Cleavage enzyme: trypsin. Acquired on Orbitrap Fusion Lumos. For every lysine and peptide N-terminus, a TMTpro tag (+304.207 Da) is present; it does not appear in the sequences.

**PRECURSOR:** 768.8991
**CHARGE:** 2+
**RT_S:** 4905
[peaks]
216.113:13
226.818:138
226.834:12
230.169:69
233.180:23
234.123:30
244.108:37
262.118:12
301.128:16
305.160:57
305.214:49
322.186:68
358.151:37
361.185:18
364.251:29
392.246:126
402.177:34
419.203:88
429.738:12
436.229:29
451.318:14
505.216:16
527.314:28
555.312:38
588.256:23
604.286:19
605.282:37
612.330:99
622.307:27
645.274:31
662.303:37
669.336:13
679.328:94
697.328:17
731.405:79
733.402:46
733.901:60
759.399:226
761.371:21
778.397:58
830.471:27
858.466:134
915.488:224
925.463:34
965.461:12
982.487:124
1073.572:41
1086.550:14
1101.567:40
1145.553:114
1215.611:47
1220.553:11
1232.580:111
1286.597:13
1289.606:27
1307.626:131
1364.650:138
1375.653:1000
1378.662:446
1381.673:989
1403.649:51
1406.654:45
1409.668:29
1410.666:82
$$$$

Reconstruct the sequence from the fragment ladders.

The neutral mass is 1535.784 Da for the 2+ precursor at m/z 768.8991.

From the C-terminus, the y series, with water plus one proton (19.018) as its origin:
y2 322.186: +303.168 = a gap, perhaps F + R
y3 436.229: +114.043 = N
y4 622.307: +186.078 = W
y5 679.328: +57.021 = G
y6 778.397: +99.069 = V
y7 925.463: +147.066 = F
y8 982.487: +57.024 = G
y9 1145.553: +163.066 = Y
Final y -> MH+: 391.24 = S with the terminal +304.21

For the b series, read from the N-terminus and start from a proton (1.007):
b1 392.246: +391.239 = S with the terminal +304.21
b2 555.312: +163.066 = Y
b3 612.330: +57.018 = G
b4 759.399: +147.069 = F
b5 858.466: +99.067 = V
b6 915.488: +57.022 = G
b7 1101.567: +186.079 = W
b8 1215.611: +114.044 = N
Subtracting water and the last b ion from MH+: 303.17 = a gap, perhaps F + R

Together the steps give SYGFVGWN<gap 303.168>, with each open stretch written as its mass.

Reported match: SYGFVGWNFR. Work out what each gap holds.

Gap 303.168 -> FR (303.170)
The peptide's calculated mass is 1535.785 Da.

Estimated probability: 99%
Ion assignments: y2 at 322.186; y3 at 436.229; y4 at 622.307; y5 at 679.328; y6 at 778.397; y7 at 925.463; y8 at 982.487; y9 at 1145.553; b1 at 392.246; b2 at 555.312; b3 at 612.330; b4 at 759.399; b5 at 858.466; b6 at 915.488; b7 at 1101.567; b8 at 1215.611; y2-NH3 at 305.160; y3-NH3 at 419.203; y4-NH3 at 605.282; y5-NH3 at 662.303; y6-NH3 at 761.371; y8-NH3 at 965.461; a1 at 364.251; a2 at 527.314; a4 at 731.405; a5 at 830.471; a7 at 1073.572; int. GWN at 358.151; int. GFVG at 361.185; int. GWNF at 505.216; cleaved tag at 305.214